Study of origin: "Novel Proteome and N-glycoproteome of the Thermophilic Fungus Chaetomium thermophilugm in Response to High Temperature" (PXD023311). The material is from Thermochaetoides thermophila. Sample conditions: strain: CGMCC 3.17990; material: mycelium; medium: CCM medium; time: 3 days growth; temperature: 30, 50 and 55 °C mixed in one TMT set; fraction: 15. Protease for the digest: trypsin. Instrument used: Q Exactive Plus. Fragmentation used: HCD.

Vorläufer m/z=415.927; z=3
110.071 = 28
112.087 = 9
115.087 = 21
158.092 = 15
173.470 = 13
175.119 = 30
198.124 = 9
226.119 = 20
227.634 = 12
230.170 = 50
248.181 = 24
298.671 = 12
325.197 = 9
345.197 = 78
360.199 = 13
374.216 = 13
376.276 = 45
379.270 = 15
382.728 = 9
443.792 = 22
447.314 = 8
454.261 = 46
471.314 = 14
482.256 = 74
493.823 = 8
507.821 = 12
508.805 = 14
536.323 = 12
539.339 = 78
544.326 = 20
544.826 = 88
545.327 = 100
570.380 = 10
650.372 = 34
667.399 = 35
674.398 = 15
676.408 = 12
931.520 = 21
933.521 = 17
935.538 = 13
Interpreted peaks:
175.119 y1 +R
360.199 y3 +QG
379.270 b3 2+ +(tmt)-GLK(tmt)
443.792 b4 2+ +E
507.821 b5 2+ +Q
158.092 y1-NH3
112.087 immonium R-NH3
230.170 cleaved tag
Top hit: (tmt)-GLK(tmt)EQGR (70%); (tmt)-DLAK(tmt)QGR (20%)
More than one peptide fits the precursor and some of the fragments.